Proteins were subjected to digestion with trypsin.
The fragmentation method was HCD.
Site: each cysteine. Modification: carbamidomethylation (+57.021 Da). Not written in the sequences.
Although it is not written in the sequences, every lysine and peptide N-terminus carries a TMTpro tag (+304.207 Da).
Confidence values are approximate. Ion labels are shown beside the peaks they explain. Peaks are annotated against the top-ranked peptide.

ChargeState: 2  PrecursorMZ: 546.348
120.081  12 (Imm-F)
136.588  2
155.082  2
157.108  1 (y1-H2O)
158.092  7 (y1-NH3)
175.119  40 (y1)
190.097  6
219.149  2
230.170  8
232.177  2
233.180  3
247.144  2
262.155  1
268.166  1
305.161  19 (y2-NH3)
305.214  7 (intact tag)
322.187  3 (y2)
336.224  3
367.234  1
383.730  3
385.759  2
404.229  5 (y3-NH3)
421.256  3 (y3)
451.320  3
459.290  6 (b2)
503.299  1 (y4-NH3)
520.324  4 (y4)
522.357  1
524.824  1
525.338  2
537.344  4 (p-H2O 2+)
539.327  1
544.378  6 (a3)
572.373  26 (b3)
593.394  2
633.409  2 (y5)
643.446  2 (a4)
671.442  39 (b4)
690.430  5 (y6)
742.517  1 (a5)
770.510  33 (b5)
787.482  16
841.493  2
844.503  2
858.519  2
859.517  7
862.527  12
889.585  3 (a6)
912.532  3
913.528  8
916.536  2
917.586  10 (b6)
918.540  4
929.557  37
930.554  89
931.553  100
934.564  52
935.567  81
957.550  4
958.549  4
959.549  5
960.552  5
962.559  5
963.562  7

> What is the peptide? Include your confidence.
PGIVVFR
Confidence: confident